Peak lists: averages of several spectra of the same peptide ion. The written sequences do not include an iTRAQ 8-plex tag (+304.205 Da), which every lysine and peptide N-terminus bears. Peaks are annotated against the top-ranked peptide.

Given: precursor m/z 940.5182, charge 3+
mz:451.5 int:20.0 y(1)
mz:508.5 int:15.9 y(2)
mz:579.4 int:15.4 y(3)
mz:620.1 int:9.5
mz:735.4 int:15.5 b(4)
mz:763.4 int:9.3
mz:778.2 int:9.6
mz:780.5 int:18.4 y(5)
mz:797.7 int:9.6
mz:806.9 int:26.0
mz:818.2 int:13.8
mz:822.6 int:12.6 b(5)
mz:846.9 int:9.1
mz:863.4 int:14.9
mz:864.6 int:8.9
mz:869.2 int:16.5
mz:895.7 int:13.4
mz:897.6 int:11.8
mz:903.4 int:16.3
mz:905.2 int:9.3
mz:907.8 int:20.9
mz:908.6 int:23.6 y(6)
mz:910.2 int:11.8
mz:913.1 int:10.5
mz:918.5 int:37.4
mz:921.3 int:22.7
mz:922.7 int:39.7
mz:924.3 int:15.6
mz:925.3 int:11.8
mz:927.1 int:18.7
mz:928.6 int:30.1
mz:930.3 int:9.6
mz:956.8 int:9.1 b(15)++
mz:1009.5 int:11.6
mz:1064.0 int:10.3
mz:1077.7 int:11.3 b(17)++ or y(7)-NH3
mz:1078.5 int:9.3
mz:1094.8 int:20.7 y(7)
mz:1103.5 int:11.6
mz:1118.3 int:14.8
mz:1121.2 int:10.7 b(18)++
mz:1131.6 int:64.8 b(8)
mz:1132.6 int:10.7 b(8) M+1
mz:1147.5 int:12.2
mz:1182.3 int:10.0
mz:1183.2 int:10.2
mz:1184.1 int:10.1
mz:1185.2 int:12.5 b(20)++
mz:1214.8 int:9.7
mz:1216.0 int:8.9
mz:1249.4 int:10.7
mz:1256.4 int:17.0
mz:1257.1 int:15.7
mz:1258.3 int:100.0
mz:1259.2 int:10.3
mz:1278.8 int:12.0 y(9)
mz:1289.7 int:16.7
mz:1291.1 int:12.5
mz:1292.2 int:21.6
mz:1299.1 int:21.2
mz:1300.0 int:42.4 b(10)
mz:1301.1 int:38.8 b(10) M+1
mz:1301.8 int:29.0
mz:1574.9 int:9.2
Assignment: DTDVSPIVPALEAIWQNSAGK [0.99]
Modified residues: only the fixed ones
Molecular formula: C112[13C]14H203N31[15N]2O39
Monoisotopic mass: 2818.5326 Da
Matched intensity: 31%
Species: Arabidopsis thaliana
Stretches of unproven order: D1-V4, P6-V8, P9-A10, L11-E12, A13-I14, N17-S18

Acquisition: The sample is from Arabidopsis thaliana. Fragmentation was done with CID. MS2 resolution: low (0.5 m/z tolerance).